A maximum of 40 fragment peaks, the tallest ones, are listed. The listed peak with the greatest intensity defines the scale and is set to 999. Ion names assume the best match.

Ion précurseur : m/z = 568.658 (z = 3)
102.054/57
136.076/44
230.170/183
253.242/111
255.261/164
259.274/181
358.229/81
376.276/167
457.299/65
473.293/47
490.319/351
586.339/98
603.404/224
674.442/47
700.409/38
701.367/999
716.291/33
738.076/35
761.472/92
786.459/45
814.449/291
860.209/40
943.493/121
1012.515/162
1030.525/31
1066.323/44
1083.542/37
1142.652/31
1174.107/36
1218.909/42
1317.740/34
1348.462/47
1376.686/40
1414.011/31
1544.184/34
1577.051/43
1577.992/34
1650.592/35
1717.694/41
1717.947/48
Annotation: 376.28 -> y1; 490.32 -> y2; 603.40 -> y3; 674.44 -> y4; 761.47 -> y5; 358.23 -> b1; 457.30 -> b2; 586.34 -> b3; 701.37 -> b4; 814.45 -> b5; 943.49 -> b6; 1030.53 -> b7; 473.29 -> y2-NH3; 1012.52 -> b7-H2O; 786.46 -> a5; 102.05 -> immonium E; 230.17 -> tag ion
Candidate: [TMT6plex]-QVEDIESALNK[TMT6plex] - very high
Modifications: a TMT 6/10/11-plex tag on the N-terminus and a TMT 6/10/11-plex tag on K11; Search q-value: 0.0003; Neutral mass: 1702.952 Da; Stretches of unproven order: none

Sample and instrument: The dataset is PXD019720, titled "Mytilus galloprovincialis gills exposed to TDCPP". The sample comes from Mytilus galloprovincialis. The sample: run type: fraction series; material: gills; mixed conditions: control, solvent control (acetone) and TDCPP 10 µg/L at 7 and 28 days; extract: high pH reversed-phase peptide fraction; fraction: fraction 4. Proteins were proteolysed with trypsin. Spectra were acquired on LTQ Orbitrap Elite.